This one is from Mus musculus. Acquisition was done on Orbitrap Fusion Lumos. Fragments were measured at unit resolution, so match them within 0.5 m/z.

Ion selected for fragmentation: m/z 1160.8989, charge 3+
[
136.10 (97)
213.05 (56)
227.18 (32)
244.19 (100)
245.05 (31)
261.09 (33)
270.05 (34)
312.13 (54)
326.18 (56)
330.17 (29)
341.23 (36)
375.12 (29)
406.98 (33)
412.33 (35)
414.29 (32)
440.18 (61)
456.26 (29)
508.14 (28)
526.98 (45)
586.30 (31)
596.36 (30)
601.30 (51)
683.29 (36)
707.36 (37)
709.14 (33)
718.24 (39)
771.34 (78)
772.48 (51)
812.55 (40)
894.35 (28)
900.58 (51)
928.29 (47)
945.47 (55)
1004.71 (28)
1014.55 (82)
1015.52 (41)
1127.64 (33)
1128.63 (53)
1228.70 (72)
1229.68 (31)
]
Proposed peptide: none found